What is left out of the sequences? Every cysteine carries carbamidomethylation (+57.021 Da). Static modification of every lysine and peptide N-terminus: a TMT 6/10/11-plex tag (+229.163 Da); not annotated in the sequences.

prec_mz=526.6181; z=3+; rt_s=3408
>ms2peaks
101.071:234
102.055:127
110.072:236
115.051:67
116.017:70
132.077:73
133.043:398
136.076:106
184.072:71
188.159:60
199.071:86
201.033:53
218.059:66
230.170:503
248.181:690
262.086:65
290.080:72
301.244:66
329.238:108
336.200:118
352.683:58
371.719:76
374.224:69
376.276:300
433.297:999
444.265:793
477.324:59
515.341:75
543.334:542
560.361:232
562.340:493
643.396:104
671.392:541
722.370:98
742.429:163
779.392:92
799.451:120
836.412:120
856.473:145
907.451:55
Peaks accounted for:
101.071,immonium Q
102.055,immonium E
115.051,internal GG
133.043,immonium C(cam)
218.059,internal GC
230.170,cleaved tag
262.086,internal CE-CO
290.080,internal CE
301.244,a1
329.238,b1
352.683,y4-H2O++
376.276,y1
433.297,y2
444.265,b2
515.341,a3
543.334,b3
562.340,y3
643.396,a4
671.392,b4
722.370,y4
742.429,b5
779.392,y5
799.451,b6
836.412,y6
856.473,b7
907.451,y7
Assignment: VDVQAGGCEGK, probability 0.99
PTMs: only the fixed ones | Calculated monoisotopic mass: 1576.8285 Da | Bonds covered: 10 of 10 | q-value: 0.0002 | Residues the ladder does not order: none

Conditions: organism=Bos taurus. Recorded for this sample: material: serum. Digested with trypsin. Tandem mass spectra were obtained on Q Exactive.